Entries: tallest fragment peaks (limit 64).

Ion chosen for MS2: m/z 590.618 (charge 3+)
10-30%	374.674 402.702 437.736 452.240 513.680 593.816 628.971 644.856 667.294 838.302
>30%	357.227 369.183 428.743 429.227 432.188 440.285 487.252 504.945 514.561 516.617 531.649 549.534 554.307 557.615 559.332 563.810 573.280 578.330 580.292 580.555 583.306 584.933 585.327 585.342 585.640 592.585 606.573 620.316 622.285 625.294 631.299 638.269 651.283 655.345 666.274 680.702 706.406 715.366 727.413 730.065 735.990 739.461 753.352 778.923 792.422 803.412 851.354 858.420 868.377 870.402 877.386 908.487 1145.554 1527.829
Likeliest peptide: M[Oxidation]KGLIDEVDQDFTSR
Posterior probability: 0.90
Mods: oxidation on M1
Calculated mass: 1768.8302 Da
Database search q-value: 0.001
Protein: Fibrinogen alpha chain (FGA, P02672)
Residues: 73-87
Observed mass: 1768.832 Da
Residues the ladder does not order: M1-I5, D6-E7, D11-R15
Peak identities:
625.294 y5
753.352 y6
868.377 y7
559.332 b5
803.412 b7
1145.554 b10
573.280 b10++
851.354 y7-NH3
622.285 b11-NH3++
584.933 precursor-NH3+++

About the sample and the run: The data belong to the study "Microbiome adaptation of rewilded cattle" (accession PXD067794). Sampled organism(s): Bos taurus. Experimental condition: material: feces; setting: rewilded free-ranging herd, forest and coastal foraging; extract: microbial cell protein, in-gel tryptic digest. Protease for the digest: trypsin. The mass spectrometer was timsTOF Pro.